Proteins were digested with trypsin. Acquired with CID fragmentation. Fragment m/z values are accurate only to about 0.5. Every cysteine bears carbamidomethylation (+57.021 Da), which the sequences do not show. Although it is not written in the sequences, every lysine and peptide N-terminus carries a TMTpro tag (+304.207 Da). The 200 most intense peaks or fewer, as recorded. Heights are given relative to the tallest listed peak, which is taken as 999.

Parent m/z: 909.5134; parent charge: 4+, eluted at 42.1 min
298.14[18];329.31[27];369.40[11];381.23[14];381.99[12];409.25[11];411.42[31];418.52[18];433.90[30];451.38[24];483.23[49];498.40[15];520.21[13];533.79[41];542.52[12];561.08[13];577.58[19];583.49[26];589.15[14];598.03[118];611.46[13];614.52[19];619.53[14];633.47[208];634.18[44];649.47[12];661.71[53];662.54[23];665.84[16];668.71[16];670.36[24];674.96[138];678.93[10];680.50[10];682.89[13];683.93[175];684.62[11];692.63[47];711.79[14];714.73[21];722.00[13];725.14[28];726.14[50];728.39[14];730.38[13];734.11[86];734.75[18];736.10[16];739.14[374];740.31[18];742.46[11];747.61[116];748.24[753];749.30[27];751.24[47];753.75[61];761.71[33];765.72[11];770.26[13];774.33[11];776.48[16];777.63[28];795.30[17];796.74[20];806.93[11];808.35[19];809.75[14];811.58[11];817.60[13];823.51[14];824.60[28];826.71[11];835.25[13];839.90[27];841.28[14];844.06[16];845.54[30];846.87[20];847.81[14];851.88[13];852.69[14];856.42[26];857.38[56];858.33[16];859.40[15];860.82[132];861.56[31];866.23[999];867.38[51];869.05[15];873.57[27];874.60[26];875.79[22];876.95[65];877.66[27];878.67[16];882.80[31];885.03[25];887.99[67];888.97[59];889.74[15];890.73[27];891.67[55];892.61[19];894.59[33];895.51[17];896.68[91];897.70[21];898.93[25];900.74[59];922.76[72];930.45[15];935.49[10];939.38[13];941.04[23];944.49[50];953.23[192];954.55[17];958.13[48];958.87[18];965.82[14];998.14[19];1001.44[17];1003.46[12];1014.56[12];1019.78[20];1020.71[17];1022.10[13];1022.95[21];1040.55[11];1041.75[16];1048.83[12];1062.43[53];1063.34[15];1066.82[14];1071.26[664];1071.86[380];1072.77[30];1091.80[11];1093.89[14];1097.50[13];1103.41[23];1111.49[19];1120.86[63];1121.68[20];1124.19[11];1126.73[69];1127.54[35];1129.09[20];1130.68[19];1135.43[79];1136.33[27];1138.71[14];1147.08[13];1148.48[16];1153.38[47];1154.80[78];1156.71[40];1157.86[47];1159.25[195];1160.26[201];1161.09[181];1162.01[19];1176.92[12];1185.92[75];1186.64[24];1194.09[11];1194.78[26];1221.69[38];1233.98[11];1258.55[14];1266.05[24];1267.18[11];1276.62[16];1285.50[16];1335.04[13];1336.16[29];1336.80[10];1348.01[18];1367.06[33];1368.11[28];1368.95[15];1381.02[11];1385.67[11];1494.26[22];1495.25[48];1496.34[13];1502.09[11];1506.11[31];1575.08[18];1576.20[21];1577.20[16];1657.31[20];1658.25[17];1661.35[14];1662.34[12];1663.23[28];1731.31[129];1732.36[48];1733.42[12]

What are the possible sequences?
* KEVTQATQPEAIPQGTNITEEKPGR (very strong, 99%)

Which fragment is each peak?
y13^2 866.23, b8^2 748.24, y17^2 1071.26, b8-H2O^2 739.14, b6^2 633.47, b12^2 953.23, b7^2 683.93, b10^2 860.82, b24^2 1731.31, b5^2 598.03, b11^2 896.68, y14^2 922.76, y15^2 958.13, y3 329.31, b5 1194.78

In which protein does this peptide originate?
BCL-6 corepressor (BCOR, Q6W2J9), residues 1235 to 1259.

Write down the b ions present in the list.
b5, b6, b7, b8, b10, b11, b12 and b24.

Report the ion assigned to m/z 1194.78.
m/z 1194.78: b5, the first 5 residues (KEVTQ), charge 1+.

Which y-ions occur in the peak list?
y3, y13, y14, y15 and y17.